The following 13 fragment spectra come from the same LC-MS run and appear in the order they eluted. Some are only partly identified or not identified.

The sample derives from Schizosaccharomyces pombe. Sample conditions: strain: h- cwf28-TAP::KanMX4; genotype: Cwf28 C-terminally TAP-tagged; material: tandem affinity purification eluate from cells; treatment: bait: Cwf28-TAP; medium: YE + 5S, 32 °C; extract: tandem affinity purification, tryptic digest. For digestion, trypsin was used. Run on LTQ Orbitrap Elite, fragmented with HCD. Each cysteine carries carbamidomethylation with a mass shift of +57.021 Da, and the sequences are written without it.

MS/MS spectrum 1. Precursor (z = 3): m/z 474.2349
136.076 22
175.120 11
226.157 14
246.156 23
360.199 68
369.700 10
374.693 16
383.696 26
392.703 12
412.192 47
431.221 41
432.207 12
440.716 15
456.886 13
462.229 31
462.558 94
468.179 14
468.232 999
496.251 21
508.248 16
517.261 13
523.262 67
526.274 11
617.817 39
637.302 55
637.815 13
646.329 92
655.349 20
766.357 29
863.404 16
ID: EGSRPKENYNAR [0.99]
Calculated mass: 1419.6855 Da
Bonds covered: 9 of 11
Species: Schizosaccharomyces pombe
Peak identities: immonium Y (136.076); y1 (175.120); int(PK) (226.157); y2 (246.156); y3 (360.199); b7-H2O(2+) (383.696); b7(2+) (392.703); b4-H2O (412.192); y11(3+) (431.221); b8-H2O(2+) (440.716); precursor-H2O(3+) (468.232); y8(2+) (496.251); y4 (523.262); y10(2+) (617.817); y5 (637.302); y11-NH3(2+) (637.815); y11(2+) (646.329); b6 (655.349); y6 (766.357)

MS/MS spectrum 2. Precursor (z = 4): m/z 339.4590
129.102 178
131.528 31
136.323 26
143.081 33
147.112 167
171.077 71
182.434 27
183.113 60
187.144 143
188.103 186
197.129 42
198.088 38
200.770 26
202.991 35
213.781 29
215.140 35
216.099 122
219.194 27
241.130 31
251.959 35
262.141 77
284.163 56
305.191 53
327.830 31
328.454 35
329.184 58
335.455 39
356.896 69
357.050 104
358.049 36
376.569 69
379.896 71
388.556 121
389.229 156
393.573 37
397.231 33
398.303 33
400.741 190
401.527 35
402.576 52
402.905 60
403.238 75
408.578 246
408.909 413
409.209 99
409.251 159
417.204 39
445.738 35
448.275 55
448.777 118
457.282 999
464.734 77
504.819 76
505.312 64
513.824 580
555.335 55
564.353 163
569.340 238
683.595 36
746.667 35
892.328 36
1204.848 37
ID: INTLIRPNGTKK [0.98]
Calculated mass: 1353.8092 Da
Bonds covered: 6 of 11
Peak identities: y1-H2O (129.102); y1 (147.112); y5(3+) (183.113); int(TL-CO) (187.144); int(NT-CO) (188.103); int(TL-H2O) (197.129); int(NT-H2O) (198.088); int(TL) (215.140); int(NT) (216.099); y8(3+) (305.191); b3 (329.184); y10(3+) (376.569); y7(2+) (400.741); y8-H2O(2+) (448.275); y8-NH3(2+) (448.777); y8(2+) (457.282); y9-H2O(2+) (504.819); y9-NH3(2+) (505.312); y9(2+) (513.824); y10-H2O(2+) (555.335); y10(2+) (564.353)

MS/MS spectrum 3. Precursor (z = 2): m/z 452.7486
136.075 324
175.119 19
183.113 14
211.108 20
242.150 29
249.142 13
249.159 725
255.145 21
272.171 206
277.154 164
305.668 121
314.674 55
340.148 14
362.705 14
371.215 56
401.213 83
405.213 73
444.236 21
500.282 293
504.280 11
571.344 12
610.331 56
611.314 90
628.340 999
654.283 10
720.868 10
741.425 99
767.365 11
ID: YIQVEPR [0.99]
Calculated mass: 903.4814 Da
Bonds covered: 6 of 6
Species: Schizosaccharomyces pombe
Peak identities: immonium Y (136.075); y1 (175.119); int(IQ) (242.150); a2 (249.159); y2-NH3 (255.145); y2 (272.171); b2 (277.154); y5-H2O(2+) (305.668); y5(2+) (314.674); y6-NH3(2+) (362.705); y6(2+) (371.215); y3 (401.213); b3 (405.213); precursor-NH3(2+) (444.236); y4 (500.282); b4 (504.280); y5-H2O (610.331); y5-NH3 (611.314); y5 (628.340); y6 (741.425)

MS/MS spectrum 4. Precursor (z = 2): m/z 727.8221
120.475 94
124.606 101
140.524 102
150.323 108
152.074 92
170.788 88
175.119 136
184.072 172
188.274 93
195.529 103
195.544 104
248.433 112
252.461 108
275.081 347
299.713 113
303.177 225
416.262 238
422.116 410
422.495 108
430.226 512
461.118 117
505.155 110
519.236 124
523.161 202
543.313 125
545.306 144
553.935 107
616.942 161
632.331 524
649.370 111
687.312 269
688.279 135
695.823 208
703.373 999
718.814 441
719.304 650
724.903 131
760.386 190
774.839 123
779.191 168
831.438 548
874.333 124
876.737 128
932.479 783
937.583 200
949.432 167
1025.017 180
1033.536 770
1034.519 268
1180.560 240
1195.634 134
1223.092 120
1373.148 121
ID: CNM[Oxidation]TTQASELQR [0.99]
Calculated mass: 1453.6290 Da
Bonds covered: 10 of 11
Species: Schizosaccharomyces pombe
Peak identities: y1 (175.119); b2 (275.081); y2 (303.177); y3 (416.262); b3 (422.116); b4-H2O (505.155); b4 (523.161); y4 (545.306); y5 (632.331); precursor-CH4SO(2+) (695.823); y6 (703.373); precursor-H2O(2+) (718.814); precursor-NH3(2+) (719.304); y7 (831.438); y8 (932.479); y9 (1033.536); y10 (1180.560)

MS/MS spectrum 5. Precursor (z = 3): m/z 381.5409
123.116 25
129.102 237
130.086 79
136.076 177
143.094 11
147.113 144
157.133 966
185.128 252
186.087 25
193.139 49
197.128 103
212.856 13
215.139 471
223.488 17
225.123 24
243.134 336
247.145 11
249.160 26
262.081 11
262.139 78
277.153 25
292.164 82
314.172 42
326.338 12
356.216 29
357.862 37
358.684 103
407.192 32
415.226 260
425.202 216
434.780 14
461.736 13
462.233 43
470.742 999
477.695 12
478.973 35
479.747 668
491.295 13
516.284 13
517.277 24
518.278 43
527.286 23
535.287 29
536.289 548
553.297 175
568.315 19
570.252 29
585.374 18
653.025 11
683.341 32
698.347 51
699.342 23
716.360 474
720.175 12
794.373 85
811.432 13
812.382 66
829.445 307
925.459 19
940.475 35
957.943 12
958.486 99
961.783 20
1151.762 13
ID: ALELYKYDK [0.99]
Calculated mass: 1141.6019 Da
Bonds covered: 8 of 8
Species: Schizosaccharomyces pombe
Peak identities: y1-H2O (129.102); y1-NH3 (130.086); immonium Y (136.076); y1 (147.113); a2 (157.133); b2 (185.128); int(LE-CO) (215.139); int(LE-H2O) (225.123); int(LE) (243.134); y2 (262.139); y4(2+) (277.153); int(YK) (292.164); b3 (314.172); int(LEL) (356.216); y8(3+) (357.862); y5(2+) (358.684); y3-H2O (407.192); y6(2+) (415.226); y3 (425.202); y7-H2O(2+) (470.742); y7(2+) (479.747); y8-H2O(2+) (527.286); y4-H2O (535.287); y8(2+) (536.289); y4 (553.297); int(LYKY) (568.315); int(YKYD) (570.252); y5-H2O (698.347); y5 (716.360); y6-H2O (811.432); y6 (829.445); y7-H2O (940.475); y7 (958.486)

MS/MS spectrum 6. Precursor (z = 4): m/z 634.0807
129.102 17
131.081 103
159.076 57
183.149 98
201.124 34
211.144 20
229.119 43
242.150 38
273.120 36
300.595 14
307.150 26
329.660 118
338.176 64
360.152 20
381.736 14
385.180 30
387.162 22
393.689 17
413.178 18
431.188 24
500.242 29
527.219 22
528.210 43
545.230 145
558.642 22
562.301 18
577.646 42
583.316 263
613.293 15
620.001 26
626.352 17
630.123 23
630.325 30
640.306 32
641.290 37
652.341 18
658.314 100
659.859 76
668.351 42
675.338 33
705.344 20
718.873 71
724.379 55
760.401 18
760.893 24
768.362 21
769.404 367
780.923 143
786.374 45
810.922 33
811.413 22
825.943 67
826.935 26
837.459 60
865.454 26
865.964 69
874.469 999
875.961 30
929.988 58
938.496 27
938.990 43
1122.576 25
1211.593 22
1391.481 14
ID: SANSANLQPITTNVVNEKDAYRK [0.99]
Calculated mass: 2532.2932 Da
Bonds covered: 13 of 22
Species: Schizosaccharomyces pombe
Peak identities: y1-H2O (129.102); a2 (131.081); b2 (159.076); int(PI-CO) (183.149); int(PI) (211.144); int(LQ) (242.150); b3 (273.120); b4 (360.152); int(NSAN) (387.162); b5-H2O (413.178); b5 (431.188); b6-H2O (527.219); b6-NH3 (528.210); b6 (545.230); y15(3+) (583.316); int(PITTNV) (626.352); b7-H2O (640.306); b7-NH3 (641.290); y5 (652.341); b7 (658.314); y11(2+) (668.351); y12(2+) (718.873); y13-H2O(2+) (760.401); y13-NH3(2+) (760.893); b8-H2O (768.362); y13(2+) (769.404); b8 (786.374); y14(2+) (825.943); y15-H2O(2+) (865.454); y15-NH3(2+) (865.964); y15(2+) (874.469); y16-NH3(2+) (929.988); y16(2+) (938.496); y16(2+) isotope (938.990); y9 (1122.576)

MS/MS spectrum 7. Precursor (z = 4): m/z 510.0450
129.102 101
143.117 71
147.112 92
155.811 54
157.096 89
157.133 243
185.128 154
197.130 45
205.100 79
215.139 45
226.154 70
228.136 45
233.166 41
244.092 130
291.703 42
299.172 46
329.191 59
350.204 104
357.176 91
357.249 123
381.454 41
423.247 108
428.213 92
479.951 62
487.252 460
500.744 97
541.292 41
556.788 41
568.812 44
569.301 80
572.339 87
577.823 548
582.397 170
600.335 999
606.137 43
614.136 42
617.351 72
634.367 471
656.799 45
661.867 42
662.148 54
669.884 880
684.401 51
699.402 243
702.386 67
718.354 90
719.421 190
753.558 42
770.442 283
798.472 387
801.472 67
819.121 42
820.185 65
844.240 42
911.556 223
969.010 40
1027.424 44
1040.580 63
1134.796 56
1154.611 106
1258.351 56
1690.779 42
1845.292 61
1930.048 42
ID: KATGEIVAINEISEPKPLK [0.99]
Calculated mass: 2036.1518 Da
Bonds covered: 10 of 18
Species: Schizosaccharomyces pombe
Peak identities: y1-H2O (129.102); y1 (147.112); int(AI-CO) (157.133); int(AI) (185.128); int(PK) (226.154); int(IN) (228.136); int(NE) (244.092); y5(2+) (291.703); int(AIN) (299.172); b7(2+) (350.204); int(INE) (357.176); y3 (357.249); y11(3+) (423.247); int(AINE) (428.213); y13(3+) (479.951); b5 (487.252); y10-H2O(2+) (568.812); a6 (572.339); y10(2+) (577.823); y5 (582.397); b6 (600.335); y11(2+) (634.367); y12(2+) (669.884); b7 (699.402); y13(2+) (719.421); b8 (770.442); y7 (798.472); y8 (911.556)

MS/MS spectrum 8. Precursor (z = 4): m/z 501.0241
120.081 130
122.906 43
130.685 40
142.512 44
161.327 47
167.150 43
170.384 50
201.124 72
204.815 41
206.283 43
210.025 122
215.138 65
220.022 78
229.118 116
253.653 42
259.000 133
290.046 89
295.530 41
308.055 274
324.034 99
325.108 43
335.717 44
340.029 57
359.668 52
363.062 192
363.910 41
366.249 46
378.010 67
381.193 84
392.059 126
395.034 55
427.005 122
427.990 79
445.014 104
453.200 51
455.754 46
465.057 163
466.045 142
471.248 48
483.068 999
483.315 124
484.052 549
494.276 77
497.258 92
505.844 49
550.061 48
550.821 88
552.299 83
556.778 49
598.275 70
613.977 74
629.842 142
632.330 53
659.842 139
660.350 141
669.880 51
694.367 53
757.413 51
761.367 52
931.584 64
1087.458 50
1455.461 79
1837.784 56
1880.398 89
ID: VEIELVTNSSESLDPIKK [0.60]
Peak identities: a2 (201.124); b2 (229.118); b4 (471.248); y10(2+) (552.299); y12(2+) (659.842); y12(2+) isotope (660.350); y14-NH3(2+) (757.413)

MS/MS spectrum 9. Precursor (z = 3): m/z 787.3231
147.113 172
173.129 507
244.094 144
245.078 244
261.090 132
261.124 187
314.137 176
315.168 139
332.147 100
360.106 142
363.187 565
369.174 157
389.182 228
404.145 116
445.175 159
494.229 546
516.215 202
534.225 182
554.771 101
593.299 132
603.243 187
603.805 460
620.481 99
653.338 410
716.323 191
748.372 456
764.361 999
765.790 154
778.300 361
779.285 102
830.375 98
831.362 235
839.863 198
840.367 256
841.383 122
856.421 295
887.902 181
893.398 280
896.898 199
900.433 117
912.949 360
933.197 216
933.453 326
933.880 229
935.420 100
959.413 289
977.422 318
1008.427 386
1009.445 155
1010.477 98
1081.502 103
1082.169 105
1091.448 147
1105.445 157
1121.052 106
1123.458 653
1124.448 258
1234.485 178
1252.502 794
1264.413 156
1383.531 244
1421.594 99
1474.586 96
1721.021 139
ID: ETTMASLNEMEDDEGNVMSEK [0.99]
Calculated mass: 2358.9502 Da
Bonds covered: 12 of 20
Species: Schizosaccharomyces pombe
Peak identities: y1 (147.113); int(NE) (244.094); int(ED) (245.078); int(EM) (261.090); b3-H2O (314.137); int(SLN) (315.168); b3 (332.147); int(EDD) (360.106); y3 (363.187); b4-H2O (445.175); y4 (494.229); b5-H2O (516.215); b5 (534.225); y5 (593.299); b6-H2O (603.243); b7-H2O (716.323); y7 (764.361); b8-H2O (830.375); b8-NH3 (831.362); y8 (893.398); b9-H2O (959.413); b9 (977.422); y9 (1008.427); b10-NH3 (1091.448); y10-H2O (1105.445); y10 (1123.458); y11-H2O (1234.485); y11 (1252.502); y12 (1383.531)

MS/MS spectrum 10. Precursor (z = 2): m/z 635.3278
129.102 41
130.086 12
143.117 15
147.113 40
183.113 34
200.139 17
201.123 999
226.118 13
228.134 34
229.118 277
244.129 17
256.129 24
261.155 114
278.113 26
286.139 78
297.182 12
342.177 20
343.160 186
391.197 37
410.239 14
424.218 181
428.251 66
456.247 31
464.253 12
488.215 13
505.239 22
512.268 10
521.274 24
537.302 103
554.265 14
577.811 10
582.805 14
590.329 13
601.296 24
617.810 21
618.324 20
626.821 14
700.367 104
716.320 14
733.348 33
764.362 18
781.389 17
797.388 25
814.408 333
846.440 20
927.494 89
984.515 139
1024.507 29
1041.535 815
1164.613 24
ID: DLGGINYLYNK [0.99]
Calculated mass: 1268.6401 Da
Bonds covered: 10 of 10
Species: Schizosaccharomyces pombe
Peak identities: y1-H2O (129.102); y1-NH3 (130.086); y1 (147.113); int(IN-CO) (200.139); a2 (201.123); int(IN) (228.134); b2 (229.118); y2-NH3 (244.129); y2 (261.155); int(NY) (278.113); b3 (286.139); y5-NH3(2+) (342.177); b4 (343.160); int(INY) (391.197); y3 (424.218); a5 (428.251); b5 (456.247); y7(2+) (464.253); y9(2+) (521.274); y4 (537.302); y10(2+) (577.811); precursor-NH3(2+) (626.821); y5 (700.367); b7-NH3 (716.320); b7 (733.348); y6-NH3 (797.388); y6 (814.408); b8 (846.440); y7 (927.494); y8 (984.515); y9-NH3 (1024.507); y9 (1041.535)

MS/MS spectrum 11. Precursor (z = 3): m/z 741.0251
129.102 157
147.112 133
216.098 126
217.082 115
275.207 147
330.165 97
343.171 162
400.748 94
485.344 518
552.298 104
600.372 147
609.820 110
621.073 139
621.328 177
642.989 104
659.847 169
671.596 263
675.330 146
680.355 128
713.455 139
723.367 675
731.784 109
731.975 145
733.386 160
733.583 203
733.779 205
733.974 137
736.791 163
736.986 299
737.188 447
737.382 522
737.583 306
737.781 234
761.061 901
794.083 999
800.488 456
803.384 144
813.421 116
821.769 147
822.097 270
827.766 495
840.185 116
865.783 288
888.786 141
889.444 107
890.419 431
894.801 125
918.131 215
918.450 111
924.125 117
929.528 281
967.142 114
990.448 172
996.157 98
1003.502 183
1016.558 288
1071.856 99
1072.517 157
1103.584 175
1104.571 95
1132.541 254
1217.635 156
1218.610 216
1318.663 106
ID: TDLFDVQNGVEISQEEIER [0.90]
Calculated mass: 2220.0546 Da
Bonds covered: 8 of 18
Species: Schizosaccharomyces pombe
Peak identities: b2 (217.082); b3 (330.165); y5 (675.330); y6 (803.384); y7 (890.419); b9 (990.448); y8 (1003.502); y9 (1132.541)

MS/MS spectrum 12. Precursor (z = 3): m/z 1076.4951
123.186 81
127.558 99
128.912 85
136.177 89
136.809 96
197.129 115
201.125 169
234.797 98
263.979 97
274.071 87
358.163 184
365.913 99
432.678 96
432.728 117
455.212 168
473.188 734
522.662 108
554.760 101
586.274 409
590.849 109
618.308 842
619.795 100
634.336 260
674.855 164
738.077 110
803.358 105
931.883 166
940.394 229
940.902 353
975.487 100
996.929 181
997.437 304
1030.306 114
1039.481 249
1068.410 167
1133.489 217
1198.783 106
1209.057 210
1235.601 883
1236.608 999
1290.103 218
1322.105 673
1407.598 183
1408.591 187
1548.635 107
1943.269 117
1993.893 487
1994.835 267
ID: DIDELPEPSNM[Oxidation]KDYSEIPVEEFGAAM[Oxidation]LR [0.60]
Peak identities: a2 (201.125); int(IDE) (358.163); int(DELP) (455.212); b4 (473.188); b5 (586.274); y11(2+) (618.308); y6 (634.336); y12(2+) (674.855); b16-NH3(2+) (931.883); b16(2+) (940.394); b16(2+) isotope (940.902); y9-CH4SO (975.487); b17(2+) (996.929); b17(2+) isotope (997.437); y9 (1039.481); y11 (1235.601); y11 isotope (1236.608)

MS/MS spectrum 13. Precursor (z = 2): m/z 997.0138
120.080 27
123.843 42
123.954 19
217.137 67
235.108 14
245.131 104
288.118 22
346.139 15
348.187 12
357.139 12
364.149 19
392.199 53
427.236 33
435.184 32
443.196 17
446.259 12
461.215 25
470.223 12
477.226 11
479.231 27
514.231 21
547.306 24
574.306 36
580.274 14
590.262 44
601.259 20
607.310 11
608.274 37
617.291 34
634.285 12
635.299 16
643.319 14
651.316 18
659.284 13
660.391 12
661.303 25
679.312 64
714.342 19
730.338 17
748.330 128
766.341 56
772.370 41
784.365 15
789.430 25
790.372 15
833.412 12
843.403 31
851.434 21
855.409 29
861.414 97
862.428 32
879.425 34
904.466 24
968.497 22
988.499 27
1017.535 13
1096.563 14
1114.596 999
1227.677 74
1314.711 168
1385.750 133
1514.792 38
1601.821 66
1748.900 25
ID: MLFSEASIPIDELTDALK [0.99]
Calculated mass: 1992.0125 Da
Bonds covered: 13 of 17
Species: Schizosaccharomyces pombe
Peak identities: immonium F (120.080); a2 (217.137); int(FS) (235.108); b2 (245.131); int(SEA) (288.118); int(FSE-H2O) (346.139); int(FSE) (364.149); b3 (392.199); int(FSEA) (435.184); y4 (446.259); b4-H2O (461.215); b4 (479.231); y5 (547.306); a5 (580.274); b5-H2O (590.262); b5 (608.274); a6 (651.316); y6 (660.391); b6-H2O (661.303); b6 (679.312); b7-H2O (748.330); b7 (766.341); y7 (789.430); a8 (851.434); b8-H2O (861.414); b8 (879.425); y8 (904.466); precursor-NH3(2+) (988.499); y9 (1017.535); y10 (1114.596); y11 (1227.677); y12 (1314.711); y13 (1385.750); y14 (1514.792); y15 (1601.821); y16 (1748.900)